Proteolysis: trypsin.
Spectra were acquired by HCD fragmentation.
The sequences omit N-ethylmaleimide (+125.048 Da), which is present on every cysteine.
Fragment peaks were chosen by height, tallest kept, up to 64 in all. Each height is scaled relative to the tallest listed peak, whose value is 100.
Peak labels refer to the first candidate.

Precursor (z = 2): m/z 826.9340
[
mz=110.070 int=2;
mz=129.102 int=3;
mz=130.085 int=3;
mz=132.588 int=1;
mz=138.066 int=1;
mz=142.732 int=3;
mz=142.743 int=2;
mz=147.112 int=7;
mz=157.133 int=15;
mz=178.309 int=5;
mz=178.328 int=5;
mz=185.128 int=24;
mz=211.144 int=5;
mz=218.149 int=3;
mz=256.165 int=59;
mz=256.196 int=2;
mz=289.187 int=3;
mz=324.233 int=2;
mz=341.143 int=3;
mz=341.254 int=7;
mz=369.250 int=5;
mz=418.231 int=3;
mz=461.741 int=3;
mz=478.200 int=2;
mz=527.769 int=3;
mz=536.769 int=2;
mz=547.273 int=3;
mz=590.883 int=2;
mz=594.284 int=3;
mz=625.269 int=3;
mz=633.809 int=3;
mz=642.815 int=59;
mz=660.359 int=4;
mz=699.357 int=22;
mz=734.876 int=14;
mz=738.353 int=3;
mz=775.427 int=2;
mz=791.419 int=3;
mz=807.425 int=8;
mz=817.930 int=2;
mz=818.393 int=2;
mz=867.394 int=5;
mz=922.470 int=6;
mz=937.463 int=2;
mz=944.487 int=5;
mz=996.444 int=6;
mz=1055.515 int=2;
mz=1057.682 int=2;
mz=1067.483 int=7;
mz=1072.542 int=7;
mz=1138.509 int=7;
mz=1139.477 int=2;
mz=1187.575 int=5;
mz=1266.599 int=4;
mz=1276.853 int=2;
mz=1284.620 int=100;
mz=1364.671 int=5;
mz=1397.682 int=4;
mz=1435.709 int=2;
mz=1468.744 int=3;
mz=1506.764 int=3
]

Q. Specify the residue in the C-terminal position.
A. K, lysine.

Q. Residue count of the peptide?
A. Length: 15 residues.

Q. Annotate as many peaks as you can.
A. 147.112 (y1) | 218.149 (y2) | 289.187 (y3) | 418.231 (y4) | 547.273 (y5) | 660.359 (y6) | 807.425 (y7) | 944.487 (y8) | 1072.542 (y9) | 536.769 (y9(2+)) | 1187.575 (y10) | 594.284 (y10(2+)) | 1284.620 (y11) | 642.815 (y11(2+)) | 699.357 (y12(2+)) | 1468.744 (y13) | 734.876 (y13(2+)) | 791.419 (y14(2+)) | 185.128 (b2) | 256.165 (b3) | 369.250 (b4) | 1364.671 (b12) | 1435.709 (b13) | 1506.764 (b14) | 129.102 (y1-H2O) | 130.085 (y1-NH3) | 1055.515 (y9-NH3) | 527.769 (y9-H2O(2+)) | 1266.599 (y11-H2O) | 633.809 (y11-H2O(2+)) | 157.133 (a2) | 341.254 (a4) | 817.930 (p-H2O(2+)) | 211.144 (int. LP) | 341.143 (int. PDQ) | 625.269 (int. PDQHF) | 738.353 (int. PDQHFL) | 110.070 (imm(H))

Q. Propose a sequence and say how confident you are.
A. ALALPDQHFLEEAAK
Certainty: high
Also possible: none

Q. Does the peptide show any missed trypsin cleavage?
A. No.